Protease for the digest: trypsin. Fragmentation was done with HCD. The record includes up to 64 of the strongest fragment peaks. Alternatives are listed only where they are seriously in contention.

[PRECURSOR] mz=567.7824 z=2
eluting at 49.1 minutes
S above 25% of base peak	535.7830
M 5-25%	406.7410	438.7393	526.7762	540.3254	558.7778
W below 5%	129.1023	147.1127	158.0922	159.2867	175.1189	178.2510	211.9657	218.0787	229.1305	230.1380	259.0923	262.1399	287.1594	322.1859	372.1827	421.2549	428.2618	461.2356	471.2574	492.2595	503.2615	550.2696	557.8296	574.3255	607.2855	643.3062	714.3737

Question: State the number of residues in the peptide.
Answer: The peptide is 9 residues long.

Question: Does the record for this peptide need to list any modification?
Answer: Yes. Modification list: oxidation on M7.

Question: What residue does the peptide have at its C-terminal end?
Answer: R = arginine.

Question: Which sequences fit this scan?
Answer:
1) EELRDVM[+15.9949]AR: 99%

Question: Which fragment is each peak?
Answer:
y1-NH3	158.0922
y1	175.1189
y2-NH3	229.1305
b2	259.0923
y7-CH4SO++	406.7410
y4-CH4SO	428.2618
y7++	438.7393
y4	492.2595
y8++	503.2615
precursor-CH4SO++	535.7830
precursor-H2O++	558.7778
y5	607.2855
b5	643.3062

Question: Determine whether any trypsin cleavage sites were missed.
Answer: 1, located after R4.